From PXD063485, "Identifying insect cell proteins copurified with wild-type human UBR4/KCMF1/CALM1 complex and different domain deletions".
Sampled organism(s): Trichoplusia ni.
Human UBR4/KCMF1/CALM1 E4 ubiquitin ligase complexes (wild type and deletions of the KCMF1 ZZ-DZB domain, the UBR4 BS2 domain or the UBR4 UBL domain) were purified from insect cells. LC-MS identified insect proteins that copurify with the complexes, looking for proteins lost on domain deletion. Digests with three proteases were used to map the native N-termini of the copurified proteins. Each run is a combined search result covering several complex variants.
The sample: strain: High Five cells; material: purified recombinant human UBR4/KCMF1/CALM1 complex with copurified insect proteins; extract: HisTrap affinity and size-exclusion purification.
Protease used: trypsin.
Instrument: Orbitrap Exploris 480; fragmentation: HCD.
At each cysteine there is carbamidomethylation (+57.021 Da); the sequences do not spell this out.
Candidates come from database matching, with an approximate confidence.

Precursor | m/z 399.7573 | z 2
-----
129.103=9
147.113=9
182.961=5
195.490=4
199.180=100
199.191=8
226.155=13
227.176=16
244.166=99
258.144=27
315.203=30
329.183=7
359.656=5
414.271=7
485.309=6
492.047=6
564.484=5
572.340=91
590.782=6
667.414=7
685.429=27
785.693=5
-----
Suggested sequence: LLSAVAPK
Probability: 99%
PTMs: none
Chemical formula: C37H67N9O10
Calculated monoisotopic mass: 797.5011 Da
Error: -1.3 ppm
Intensity explained: 91%
Bonds covered: 7 of 7
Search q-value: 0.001
Species: Trichoplusia ni
Neutral mass: 797.500 Da
Order taken from the database: none
Fragment matches:
- y1-H2O, 129.103
- y1, 147.113
- a2, 199.180
- y2-H2O, 226.155
- b2, 227.176
- y2, 244.166
- SAV internal, 258.144
- y3, 315.203
- SAVA internal, 329.183
- y4, 414.271
- y5, 485.309
- y6, 572.340
- y7-H2O, 667.414
- y7, 685.429